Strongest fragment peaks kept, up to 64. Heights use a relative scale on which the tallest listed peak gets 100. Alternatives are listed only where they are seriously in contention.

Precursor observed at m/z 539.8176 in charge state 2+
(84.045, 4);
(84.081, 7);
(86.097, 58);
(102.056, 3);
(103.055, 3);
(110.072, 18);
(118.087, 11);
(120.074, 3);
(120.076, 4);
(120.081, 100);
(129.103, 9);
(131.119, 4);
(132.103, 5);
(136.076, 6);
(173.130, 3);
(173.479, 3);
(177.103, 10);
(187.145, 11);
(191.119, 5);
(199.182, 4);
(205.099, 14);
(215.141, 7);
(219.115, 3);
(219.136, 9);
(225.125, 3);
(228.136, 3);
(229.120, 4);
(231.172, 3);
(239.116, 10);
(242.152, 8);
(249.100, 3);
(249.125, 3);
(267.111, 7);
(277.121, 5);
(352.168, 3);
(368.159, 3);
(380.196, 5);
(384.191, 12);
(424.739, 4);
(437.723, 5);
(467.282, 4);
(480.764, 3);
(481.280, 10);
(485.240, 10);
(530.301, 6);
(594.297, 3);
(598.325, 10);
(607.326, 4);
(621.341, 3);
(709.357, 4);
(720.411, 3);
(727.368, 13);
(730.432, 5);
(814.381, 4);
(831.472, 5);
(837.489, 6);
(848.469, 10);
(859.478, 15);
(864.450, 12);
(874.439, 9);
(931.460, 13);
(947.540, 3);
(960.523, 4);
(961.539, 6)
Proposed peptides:
  IQLEHLNIV (0.85)
  LQEHQIVLV (0.10)
More than one sequence is compatible with the scan.
Modified residues: none
Elemental formula: C49H83N13O14
Precursor mass error: +2.2 ppm
Bonds covered: 4 of 8
Protein: Nuclear receptor-binding protein (NRBP1, Q9UHY1)
Position in protein: 122-130
Organism: Homo sapiens
Measured neutral mass: 1077.621 Da
Stretches of unproven order: I1-Q2, L3-H5, L6-N7
Fragment annotation for the leading candidate: 86.097 [immonium L/I], 110.072 [immonium H], 118.087 [y1+], 848.469 [b7+], 481.280 [b8++], 242.152 [b2+], 837.489 [y7+], 380.196 [internal LEH], 424.739 [b7++], 84.045 [immonium E-H2O], 102.056 [immonium E], 225.125 [b2-NH3+], 231.172 [y2+], 621.341 [b5+], 947.540 [y8-H2O+]
Probably co-isolated: FGFEITHEV (2+), giving 205.099 [b2+], 352.168 [b3+], 384.191 [y3+], 485.240 [y4+], 594.297 [b5+], 598.325 [y5+], 727.368 [y6+], 874.439 [y7+], 931.460 [y8+]

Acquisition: The analysed material came from Homo sapiens. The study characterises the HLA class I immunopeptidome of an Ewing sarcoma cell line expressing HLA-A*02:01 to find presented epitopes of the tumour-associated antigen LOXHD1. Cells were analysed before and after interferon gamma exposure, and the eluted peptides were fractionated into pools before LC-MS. Sample details: run type: fraction series; strain: SK-N-MC expressing HLA-A*02:01; material: cells; health: Ewing sarcoma; treatment: interferon gamma; dose: 100 IU/mL; time: 24 h; extract: HLA class I peptides (bb7.2 immunoprecipitation); fraction: 5. Undigested sample; no protease applied. The measurements used Orbitrap Fusion as the mass spectrometer and HCD for fragmentation.